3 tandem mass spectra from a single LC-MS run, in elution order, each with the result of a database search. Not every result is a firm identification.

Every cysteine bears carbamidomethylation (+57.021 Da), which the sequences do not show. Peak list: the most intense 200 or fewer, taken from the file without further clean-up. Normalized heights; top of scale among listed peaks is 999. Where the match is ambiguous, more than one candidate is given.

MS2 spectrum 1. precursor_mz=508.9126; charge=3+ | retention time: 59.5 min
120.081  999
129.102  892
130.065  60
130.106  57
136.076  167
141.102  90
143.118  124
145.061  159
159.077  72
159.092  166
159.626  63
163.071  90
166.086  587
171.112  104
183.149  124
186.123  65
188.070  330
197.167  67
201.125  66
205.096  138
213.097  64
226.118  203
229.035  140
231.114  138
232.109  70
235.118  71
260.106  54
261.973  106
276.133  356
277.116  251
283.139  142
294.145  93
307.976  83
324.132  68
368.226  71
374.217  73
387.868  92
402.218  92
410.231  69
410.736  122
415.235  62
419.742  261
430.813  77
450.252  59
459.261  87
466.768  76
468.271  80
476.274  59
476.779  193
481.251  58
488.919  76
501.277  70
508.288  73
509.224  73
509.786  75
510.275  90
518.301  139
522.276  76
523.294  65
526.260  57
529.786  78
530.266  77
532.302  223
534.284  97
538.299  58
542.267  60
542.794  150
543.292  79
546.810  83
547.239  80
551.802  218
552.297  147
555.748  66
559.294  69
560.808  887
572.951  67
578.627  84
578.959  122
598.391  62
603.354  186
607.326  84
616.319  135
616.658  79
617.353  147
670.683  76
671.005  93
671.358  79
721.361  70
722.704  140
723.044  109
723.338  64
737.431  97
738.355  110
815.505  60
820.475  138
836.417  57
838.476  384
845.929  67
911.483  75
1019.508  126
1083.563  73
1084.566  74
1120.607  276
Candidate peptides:
  KICVNGDDAHPLW, fairly high, 90%
PTMs: only the fixed ones; Theoretical neutral mass: 1523.7191 Da
Marked peaks:
  159.092 Imm-W
  205.096 y1
  374.217 a3
  402.218 b3
  415.235 y3
  501.277 b4
  534.284 y4-H2O
  547.239 b10-NH3++
  552.297 y4
  555.748 b10++
  738.355 y6

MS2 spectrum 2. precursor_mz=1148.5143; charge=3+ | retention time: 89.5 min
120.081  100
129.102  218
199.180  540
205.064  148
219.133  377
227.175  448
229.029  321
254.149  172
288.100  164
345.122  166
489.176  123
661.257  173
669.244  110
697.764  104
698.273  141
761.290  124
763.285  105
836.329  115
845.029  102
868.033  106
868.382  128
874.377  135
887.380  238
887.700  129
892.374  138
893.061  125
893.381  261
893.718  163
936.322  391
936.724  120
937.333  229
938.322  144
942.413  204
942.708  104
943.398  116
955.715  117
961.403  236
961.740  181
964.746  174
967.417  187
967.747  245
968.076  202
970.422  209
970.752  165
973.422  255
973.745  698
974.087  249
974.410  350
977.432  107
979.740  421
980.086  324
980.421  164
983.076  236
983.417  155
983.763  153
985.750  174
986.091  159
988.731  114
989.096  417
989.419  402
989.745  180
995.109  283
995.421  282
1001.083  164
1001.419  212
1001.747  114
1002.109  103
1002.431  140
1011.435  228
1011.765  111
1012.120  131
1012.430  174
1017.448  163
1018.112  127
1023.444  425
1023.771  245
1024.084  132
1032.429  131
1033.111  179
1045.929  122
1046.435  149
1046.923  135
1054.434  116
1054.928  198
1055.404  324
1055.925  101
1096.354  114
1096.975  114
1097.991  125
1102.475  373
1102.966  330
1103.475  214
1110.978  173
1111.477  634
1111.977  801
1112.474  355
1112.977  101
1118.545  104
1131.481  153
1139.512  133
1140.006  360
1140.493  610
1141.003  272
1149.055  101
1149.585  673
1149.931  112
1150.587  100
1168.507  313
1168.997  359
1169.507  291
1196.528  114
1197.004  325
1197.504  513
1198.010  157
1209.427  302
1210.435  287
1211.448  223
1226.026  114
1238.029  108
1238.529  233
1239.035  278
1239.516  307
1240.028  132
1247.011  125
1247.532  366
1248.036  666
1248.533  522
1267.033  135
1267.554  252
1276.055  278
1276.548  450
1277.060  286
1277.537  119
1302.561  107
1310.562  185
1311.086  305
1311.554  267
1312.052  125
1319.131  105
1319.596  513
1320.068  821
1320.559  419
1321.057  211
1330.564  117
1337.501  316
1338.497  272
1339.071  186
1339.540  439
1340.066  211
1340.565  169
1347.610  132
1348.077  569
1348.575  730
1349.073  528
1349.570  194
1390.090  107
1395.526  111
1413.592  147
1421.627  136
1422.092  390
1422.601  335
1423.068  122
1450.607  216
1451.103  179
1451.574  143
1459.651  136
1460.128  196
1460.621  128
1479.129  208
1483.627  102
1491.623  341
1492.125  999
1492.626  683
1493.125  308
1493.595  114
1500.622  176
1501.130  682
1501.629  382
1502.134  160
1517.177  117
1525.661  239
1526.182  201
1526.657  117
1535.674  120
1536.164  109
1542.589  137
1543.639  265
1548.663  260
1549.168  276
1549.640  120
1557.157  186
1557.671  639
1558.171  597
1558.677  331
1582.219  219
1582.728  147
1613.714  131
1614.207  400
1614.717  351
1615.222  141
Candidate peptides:
  KECENCDCLQGFQLTHSLGGGTGSGM[+15.9949]GTLLIS, low, 60%
  something else, low, 40%
Marked peaks:
  120.081 Imm-F
  219.133 y2
  661.257 b5
  669.244 b10++
  697.764 b11++
  936.322 b7
  937.333 b7 isotope
  1045.929 b17-NH3++
  1046.435 b17-NH3++ isotope
  1054.434 b17++
  1054.928 b17++ isotope
  1096.354 b8
  1102.475 b18-NH3++
  1110.978 b18++
  1196.528 b21++
  1209.427 b9
  1210.435 b9 isotope
  1211.448 b9 2nd isotope
  1238.029 b22-H2O++
  1238.529 b22-NH3++
  1239.035 b22-NH3++ isotope
  1247.011 b22++
  1267.033 b23-NH3++
  1310.562 b24-NH3++
  1337.501 b10
  1338.497 b10 isotope
  1339.071 b25-NH3++
  1491.623 b28-NH3++
  1492.125 b28-NH3++ isotope
  1492.626 b28-NH3++ 2nd isotope
  1493.125 b28-NH3++ 3rd isotope

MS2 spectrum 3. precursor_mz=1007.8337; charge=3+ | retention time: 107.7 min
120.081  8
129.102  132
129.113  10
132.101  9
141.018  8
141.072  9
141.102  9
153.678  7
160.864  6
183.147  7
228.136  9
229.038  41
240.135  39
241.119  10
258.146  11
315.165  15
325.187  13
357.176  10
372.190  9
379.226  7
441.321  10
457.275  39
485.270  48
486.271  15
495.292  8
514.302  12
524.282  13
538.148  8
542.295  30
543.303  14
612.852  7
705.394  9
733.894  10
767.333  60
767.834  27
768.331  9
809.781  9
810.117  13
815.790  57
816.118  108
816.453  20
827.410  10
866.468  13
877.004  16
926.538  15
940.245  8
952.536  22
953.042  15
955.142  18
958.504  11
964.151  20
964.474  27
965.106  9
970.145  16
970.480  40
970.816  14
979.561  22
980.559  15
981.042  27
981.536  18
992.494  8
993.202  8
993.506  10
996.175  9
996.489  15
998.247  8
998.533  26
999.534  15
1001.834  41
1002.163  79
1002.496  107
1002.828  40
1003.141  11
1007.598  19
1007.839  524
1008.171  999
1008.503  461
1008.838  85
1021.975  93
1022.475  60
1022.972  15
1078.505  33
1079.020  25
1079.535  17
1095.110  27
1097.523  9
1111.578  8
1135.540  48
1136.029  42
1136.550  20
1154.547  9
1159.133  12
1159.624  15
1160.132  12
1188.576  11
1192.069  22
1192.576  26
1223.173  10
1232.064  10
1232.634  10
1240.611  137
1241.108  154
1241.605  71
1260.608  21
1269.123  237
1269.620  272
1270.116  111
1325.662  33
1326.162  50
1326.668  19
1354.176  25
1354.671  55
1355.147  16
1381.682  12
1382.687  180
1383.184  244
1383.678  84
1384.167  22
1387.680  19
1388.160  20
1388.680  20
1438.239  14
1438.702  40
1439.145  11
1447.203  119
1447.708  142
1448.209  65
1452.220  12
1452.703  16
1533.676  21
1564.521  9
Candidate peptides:
  KENLGPRM[+15.9949]DPPLGEPEGSLGWVLPNTAM, fairly high, 90%
PTMs: oxidation on M8; Theoretical neutral mass: 3020.4736 Da
Marked peaks:
  129.113 Imm-R
  228.136 int NL
  240.135 b2-H2O
  241.119 b2-NH3
  258.146 b2
  315.165 int GSLG
  325.187 int LPN
  357.176 int ENL
  372.190 b3
  457.275 a4
  485.270 b4
  486.271 b4 isotope
  514.302 a5
  524.282 b5-H2O
  542.295 b5
  543.303 b5 isotope
  970.480 y9-H2O
  1001.834 p-H2O+++
  1002.163 p-H2O+++ isotope
  1002.496 p-H2O+++ 2nd isotope
  1002.828 p-H2O+++ 3rd isotope
  1007.839 p+++
  1008.171 p+++ isotope
  1008.503 p+++ 2nd isotope
  1008.838 p+++ 3rd isotope
  1154.547 b10
  1188.576 b22++
  1192.069 y22++
  1192.576 y22++ isotope
  1232.064 y23-NH3++
  1240.611 y23++
  1241.108 y23++ isotope
  1241.605 y23++ 2nd isotope
  1260.608 y24-NH3++
  1269.123 y24++
  1269.620 y24++ isotope
  1270.116 y24++ 2nd isotope
  1325.662 y25++
  1326.162 y25++ isotope
  1326.668 y25++ 2nd isotope
  1382.687 y26++
  1383.184 y26++ isotope
  1383.678 y26++ 2nd isotope
  1438.702 y27-NH3++
  1447.203 y27++
  1447.708 y27++ isotope
  1448.209 y27++ 2nd isotope

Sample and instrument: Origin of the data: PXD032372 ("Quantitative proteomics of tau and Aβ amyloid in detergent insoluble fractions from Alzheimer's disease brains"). The sample comes from Homo sapiens. Conditions of this sample: material: frontal cortex; clinical group: Alzheimer's disease. The digestion used Lys-N. Fragmentation was carried out by HCD, with Orbitrap Eclipse as the instrument.